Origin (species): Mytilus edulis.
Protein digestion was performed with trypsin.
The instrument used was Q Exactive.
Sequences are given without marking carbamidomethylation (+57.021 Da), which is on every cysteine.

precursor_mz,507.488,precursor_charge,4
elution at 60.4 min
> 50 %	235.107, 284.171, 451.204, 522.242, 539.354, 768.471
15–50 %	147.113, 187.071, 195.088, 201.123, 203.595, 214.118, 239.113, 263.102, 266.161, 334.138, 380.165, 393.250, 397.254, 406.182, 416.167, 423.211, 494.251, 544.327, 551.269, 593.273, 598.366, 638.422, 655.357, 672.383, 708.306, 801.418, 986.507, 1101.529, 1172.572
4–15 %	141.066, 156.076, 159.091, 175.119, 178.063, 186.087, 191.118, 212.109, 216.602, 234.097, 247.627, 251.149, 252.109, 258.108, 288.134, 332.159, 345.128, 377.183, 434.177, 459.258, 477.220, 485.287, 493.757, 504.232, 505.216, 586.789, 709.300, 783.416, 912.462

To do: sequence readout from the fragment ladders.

For precursor m/z 507.488 and charge 4+: neutral mass 2025.923 Da.

In the y series, reading runs from the C-terminus and begins at water plus a proton (19.018):
y1 147.113: +128.095 = K
y2 284.171: +137.058 = H
y3 397.254: +113.083 = L/I
y4 544.327: +147.073 = F
y5 672.383: +128.056 = Q
y6 801.418: +129.035 = E
y8 986.507: +185.089 = possibly A + N, or G + Q (order not shown)
y9 1101.529: +115.022 = D
y10 1172.572: +71.043 = A
From the end of the y ladder to the whole peptide (MH+): 854.36 = unidentified residues

b ions read from the N-terminal end; the starting point is a proton (1.007):
b2 195.088: +194.081 = possibly G + H (order not shown)
b3 252.109: +57.021 = G
b4 380.165: +128.056 = Q
b5 451.204: +71.039 = A
b6 522.242: +71.038 = A
b7 593.273: +71.031 = A
b8 708.306: +115.033 = D

From b 708.306, y 1172.572 and the neutral mass: 147.06 = F

The steps fix [194.081]GQAAADFAD[185.089]EQFLHK, where a mass stands for residues that they leave open. L stands for leucine or isoleucine, which have the same mass.

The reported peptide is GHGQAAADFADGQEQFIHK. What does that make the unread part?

Gap 194.081 -> GH (194.080)
Gap 185.089 -> GQ (185.080)
Peptide mass: 2025.929 Da (calculated).

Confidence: secure, 99%
Peaks accounted for:
- 147.113: y1
- 186.087: int. GQ
- 187.071: int. AD
- 195.088: b2
- 214.118: int. AAA
- 234.097: b3-H2O
- 235.107: int. DF-CO
- 251.149: int. IH
- 252.109: b3
- 258.108: int. QE
- 263.102: int. DF
- 266.161: y2-H2O
- 284.171: y2
- 334.138: int. ADF
- 380.165: b4
- 397.254: y3
- 423.211: a5
- 434.177: b5-NH3
- 451.204: b5
- 493.757: y8(2+)
- 504.232: b6-H2O
- 505.216: b6-NH3
- 522.242: b6
- 544.327: y4
- 551.269: y9(2+)
- 586.789: y10(2+)
- 593.273: b7
- 655.357: y5-NH3
- 672.383: y5
- 708.306: b8
- 783.416: y6-H2O
- 801.418: y6
- 912.462: y7-NH3
- 986.507: y8
- 1101.529: y9
- 1172.572: y10